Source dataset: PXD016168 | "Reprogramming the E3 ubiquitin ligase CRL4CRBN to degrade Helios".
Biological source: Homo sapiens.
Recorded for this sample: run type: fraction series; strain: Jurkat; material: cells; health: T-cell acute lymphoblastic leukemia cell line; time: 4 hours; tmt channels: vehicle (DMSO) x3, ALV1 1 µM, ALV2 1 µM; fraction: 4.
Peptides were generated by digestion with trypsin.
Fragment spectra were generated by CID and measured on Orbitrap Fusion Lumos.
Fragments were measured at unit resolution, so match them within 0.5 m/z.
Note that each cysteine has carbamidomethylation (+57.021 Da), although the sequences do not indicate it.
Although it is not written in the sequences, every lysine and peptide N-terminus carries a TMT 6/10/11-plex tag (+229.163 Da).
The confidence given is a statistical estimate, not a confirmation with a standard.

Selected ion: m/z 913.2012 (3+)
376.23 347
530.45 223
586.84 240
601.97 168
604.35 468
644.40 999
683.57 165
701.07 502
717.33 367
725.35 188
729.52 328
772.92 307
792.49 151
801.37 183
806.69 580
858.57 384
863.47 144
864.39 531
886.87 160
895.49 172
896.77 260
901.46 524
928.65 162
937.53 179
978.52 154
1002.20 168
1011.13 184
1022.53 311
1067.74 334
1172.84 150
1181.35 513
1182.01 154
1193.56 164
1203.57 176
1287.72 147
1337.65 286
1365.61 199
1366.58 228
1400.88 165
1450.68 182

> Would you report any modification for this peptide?
No, nothing to report.

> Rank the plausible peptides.
1. VKPYIIDLGSGNGTFLNNK - 0.99

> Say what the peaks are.
376.23 y1 | 530.45 b5^2 | 586.84 b6^2 | 604.35 y3 | 644.40 b7^2 | 701.07 b8^2 | 717.33 y4 | 729.52 b9^2 | 772.92 b10^2 | 792.49 b11-H2O^2 | 801.37 b11^2 | 858.57 b12^2 | 864.39 y5 | 886.87 b13^2 | 896.77 y15^2 | 928.65 b14-H2O^2 or b4-H2O | 937.53 b14^2 | 978.52 y16^2 | 1002.20 b15-H2O^2 | 1011.13 b15^2 | 1022.53 y7 | 1067.74 b16^2 | 1172.84 b6 or b18-H2O^2 | 1181.35 b18^2 | 1193.56 y9 | 1287.72 b7 | 1337.65 y11 | 1400.88 b8 | 1450.68 y12

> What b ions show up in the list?
b5, b6, b7, b8, b9, b10, b11, b12, b13, b14, b15, b16 and b18.

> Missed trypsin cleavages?
The peptide contains none.

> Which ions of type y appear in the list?
y1, y3, y4, y5, y7, y9, y11, y12, y15 and y16.